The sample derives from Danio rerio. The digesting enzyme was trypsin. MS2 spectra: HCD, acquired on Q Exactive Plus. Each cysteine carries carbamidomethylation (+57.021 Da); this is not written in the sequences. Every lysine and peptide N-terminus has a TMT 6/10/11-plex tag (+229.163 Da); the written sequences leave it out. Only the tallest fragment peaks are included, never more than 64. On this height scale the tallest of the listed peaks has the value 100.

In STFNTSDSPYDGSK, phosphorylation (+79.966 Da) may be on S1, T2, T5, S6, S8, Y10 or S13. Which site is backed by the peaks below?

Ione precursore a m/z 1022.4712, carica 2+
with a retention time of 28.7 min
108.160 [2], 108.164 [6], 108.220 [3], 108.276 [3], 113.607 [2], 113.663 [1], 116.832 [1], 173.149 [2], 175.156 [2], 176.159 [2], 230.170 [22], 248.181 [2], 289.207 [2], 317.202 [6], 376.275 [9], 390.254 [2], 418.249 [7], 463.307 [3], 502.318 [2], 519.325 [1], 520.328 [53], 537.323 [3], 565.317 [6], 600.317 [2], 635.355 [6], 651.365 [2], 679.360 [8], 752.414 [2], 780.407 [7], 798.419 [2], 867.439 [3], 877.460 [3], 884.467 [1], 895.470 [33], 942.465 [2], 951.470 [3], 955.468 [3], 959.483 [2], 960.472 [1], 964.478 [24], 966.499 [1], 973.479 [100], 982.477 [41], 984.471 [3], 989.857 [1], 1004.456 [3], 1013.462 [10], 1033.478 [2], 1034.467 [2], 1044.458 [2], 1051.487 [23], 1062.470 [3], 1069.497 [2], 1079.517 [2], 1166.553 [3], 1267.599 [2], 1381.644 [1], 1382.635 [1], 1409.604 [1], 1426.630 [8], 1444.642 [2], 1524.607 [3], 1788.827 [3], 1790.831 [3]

The modification is placed on S8, which gives STFNTSDS[+79.9663]PYDGSK. Checked against b6 at 867.439 and y7 at 1062.470: S8 fits, no fit for S6. The signal assigned to y5 at 798.419 and y6 at 895.470 is compatible with S8 and not with Y10. The site that agrees with b6 at 867.439 and y7 at 1062.470 is S8 and not T5.

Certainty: confident
Annotated peaks: [(230.17, "cleaved tag"), (289.21, "a1"), (317.20, "b1"), (376.28, "y1"), (390.25, "a2"), (418.25, "b2"), (463.31, "y2"), (502.32, "y3-H2O"), (520.33, "y3"), (537.32, "a3"), (565.32, "b3"), (635.36, "y4"), (651.37, "a4"), (679.36, "b4"), (752.41, "a5"), (780.41, "b5"), (798.42, "y5"), (867.44, "b6"), (877.46, "y6-H2O"), (895.47, "y6"), (973.48, "precursor-H3PO4++"), (1013.46, "precursor-H2O++"), (1044.46, "y7-H2O"), (1051.49, "b8-H3PO4"), (1062.47, "y7"), (1079.52, "y8-H3PO4"), (1166.55, "y9-H3PO4"), (1267.60, "y10-H3PO4"), (1381.64, "y11-H3PO4"), (1426.63, "b11-H3PO4"), (1524.61, "b11")]